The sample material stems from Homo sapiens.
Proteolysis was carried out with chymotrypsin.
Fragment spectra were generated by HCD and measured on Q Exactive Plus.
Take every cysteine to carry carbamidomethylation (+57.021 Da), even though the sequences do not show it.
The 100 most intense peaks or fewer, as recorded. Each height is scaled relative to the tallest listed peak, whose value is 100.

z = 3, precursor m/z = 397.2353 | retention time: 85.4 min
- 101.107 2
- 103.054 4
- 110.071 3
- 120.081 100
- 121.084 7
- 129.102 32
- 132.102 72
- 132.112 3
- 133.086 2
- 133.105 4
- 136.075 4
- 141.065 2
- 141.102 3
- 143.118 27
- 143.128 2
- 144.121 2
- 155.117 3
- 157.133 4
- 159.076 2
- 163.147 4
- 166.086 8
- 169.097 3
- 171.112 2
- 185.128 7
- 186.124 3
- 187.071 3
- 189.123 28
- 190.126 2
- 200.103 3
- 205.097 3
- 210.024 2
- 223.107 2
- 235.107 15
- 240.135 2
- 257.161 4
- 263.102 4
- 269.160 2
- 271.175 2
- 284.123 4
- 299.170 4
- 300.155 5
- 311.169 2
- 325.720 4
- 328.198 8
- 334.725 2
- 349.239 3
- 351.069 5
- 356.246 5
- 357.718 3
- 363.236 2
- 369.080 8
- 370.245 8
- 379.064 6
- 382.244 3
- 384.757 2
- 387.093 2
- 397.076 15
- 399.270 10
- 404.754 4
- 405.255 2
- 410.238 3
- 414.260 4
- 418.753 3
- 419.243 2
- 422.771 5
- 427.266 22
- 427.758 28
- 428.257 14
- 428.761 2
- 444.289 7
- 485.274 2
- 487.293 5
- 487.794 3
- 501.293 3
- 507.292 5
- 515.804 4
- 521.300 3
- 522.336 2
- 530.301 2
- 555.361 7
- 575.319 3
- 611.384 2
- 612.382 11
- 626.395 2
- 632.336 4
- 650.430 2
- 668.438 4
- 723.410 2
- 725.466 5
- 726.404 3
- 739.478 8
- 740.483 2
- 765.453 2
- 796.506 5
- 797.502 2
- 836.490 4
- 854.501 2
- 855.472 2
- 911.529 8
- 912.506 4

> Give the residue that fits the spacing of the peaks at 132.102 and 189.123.
Delta = 57.021; match: glycine (G) (residue mass 57.021).

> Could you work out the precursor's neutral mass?
Neutral mass = 3 × (m/z − 1.00728) = 1188.684 Da.

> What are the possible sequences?
KGAAVKLADFGL (confident, 99%)

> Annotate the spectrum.
132.102: y1 | 189.123: y2 | 186.124: b2 | 257.161: b3 | 328.198: b4 | 427.266: b5 | 555.361: b6 | 668.438: b7 | 334.725: b7(2+) | 739.478: b8 | 370.245: b8(2+) | 854.501: b9 | 427.758: b9(2+) | 501.293: b10(2+) | 171.112: y2-H2O | 169.097: b2-NH3 | 240.135: b3-NH3 | 120.081: b3-H2O(2+) | 311.169: b4-NH3 | 410.238: b5-NH3 | 650.430: b7-H2O | 325.720: b7-H2O(2+) | 836.490: b9-H2O | 418.753: b9-H2O(2+) | 419.243: b9-NH3(2+) | 101.107: a1 | 399.270: a5 | 157.133: int(LA-CO) | 159.076: int(AD-CO) | 185.128: int(LA) | 187.071: int(AD) | 200.103: int(GAA) | 205.097: int(FG) | 235.107: int(DF-CO) | 263.102: int(DF) | 299.170: int(GAAV) | 300.155: int(LAD) | 133.105: y1+i | 190.126: y2+i | 428.257: b9(2+)+i | 428.761: b9(2+)+2i | 740.483: b8+i